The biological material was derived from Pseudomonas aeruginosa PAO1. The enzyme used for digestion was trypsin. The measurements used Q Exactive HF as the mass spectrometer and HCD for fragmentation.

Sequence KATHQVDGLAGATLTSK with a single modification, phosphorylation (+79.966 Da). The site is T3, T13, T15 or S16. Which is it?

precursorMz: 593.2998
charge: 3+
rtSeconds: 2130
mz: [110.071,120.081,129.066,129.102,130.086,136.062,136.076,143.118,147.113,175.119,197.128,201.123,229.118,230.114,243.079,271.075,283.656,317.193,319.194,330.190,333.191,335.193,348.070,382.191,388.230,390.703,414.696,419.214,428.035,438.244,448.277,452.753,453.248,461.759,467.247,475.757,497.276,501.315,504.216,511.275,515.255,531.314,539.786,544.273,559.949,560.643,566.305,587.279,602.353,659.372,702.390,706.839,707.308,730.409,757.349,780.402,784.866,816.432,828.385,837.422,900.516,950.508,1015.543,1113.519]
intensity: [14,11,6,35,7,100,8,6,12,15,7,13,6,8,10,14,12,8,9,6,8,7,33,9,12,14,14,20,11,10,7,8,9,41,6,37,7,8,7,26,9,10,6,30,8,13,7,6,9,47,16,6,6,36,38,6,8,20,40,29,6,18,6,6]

The site that agrees with y3+ at 335.193 and y4+ at 448.277 is T13 and not T15. Judged by y3+ at 335.193 and y4+ at 448.277, the fit is to T13 and not to S16. Fits T13, not T3: b9++ at 475.757, y7+ at 757.349 and y8+ at 828.385. The peptide is KATHQVDGLAGAT(+79.97)LTSK, with the modification on T13.

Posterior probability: 0.95
Identified fragments:
110.071,immonium H
129.066,internal AG
129.102,y1-H2O+
130.086,y1-NH3+
147.113,y1+
283.656,b5++
330.190,y7-H3PO4++
333.191,b6++
335.193,y3+
382.191,b7-NH3++
390.703,b7++
414.696,y8++
419.214,b8++
438.244,b4+
448.277,y4+
467.247,b9-NH3++
475.757,b9++
511.275,b10++
531.314,y5-H3PO4+
539.786,b11++
560.643,p-H3PO4+++
566.305,b5+
602.353,y6-H3PO4+
659.372,y7-H3PO4+
730.409,y8-H3PO4+
757.349,y7+
780.402,b7+
828.385,y8+
837.422,b8+
900.516,y10-H3PO4+
950.508,b9+
1015.543,y11-H3PO4+
1113.519,y11+